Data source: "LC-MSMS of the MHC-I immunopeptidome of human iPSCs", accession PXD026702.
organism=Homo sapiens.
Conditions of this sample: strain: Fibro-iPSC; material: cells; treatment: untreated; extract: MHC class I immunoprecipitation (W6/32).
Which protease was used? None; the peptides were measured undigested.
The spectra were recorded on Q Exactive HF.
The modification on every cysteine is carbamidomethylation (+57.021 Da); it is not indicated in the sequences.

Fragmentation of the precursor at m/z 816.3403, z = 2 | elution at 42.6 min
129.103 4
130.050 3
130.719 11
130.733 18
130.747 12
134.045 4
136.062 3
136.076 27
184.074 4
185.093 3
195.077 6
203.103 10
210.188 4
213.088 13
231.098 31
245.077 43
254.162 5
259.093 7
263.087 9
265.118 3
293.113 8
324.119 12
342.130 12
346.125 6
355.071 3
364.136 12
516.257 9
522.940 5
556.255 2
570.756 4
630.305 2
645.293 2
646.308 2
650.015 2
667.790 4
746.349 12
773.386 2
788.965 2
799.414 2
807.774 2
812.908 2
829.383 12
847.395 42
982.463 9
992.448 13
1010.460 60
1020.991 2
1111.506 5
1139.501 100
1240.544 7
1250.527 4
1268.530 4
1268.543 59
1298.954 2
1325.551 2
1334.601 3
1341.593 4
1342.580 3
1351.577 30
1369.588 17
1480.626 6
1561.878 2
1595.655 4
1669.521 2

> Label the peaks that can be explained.
1139.501 → b9
1010.460 → b8
1268.543 → b10
245.077 → y2-H2O
847.395 → b7
231.098 → int. ET
1351.577 → b11-H2O
136.076 → imm(Y)
1369.588 → b11
213.088 → int. ET-H2O
992.448 → b8-H2O
364.136 → y3
829.383 → b7-H2O
746.349 → b6
203.103 → int. TT
982.463 → a8
263.087 → y2
516.257 → b4
293.113 → int. YE
1240.544 → a10
259.093 → int. EE
1480.626 → b12-H2O
346.125 → y3-H2O
254.162 → b2
1111.506 → a9
134.045 → y1
1341.593 → a11
1250.527 → b10-H2O
185.093 → int. TT-H2O
265.118 → int. TY

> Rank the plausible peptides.
RPFDETTYEETED
ID confidence: 99%

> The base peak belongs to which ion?
That's b9 at m/z 1139.501, in other words the first 9 residues (RPFDETTYE), charge 1+.

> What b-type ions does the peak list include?
b2, b4, b6, b7, b8, b9, b10 and b11.

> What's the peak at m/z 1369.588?
m/z 1369.588 represents b11, namely the first 11 residues (RPFDETTYEET), charge 1+.

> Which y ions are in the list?
y1, y2 and y3.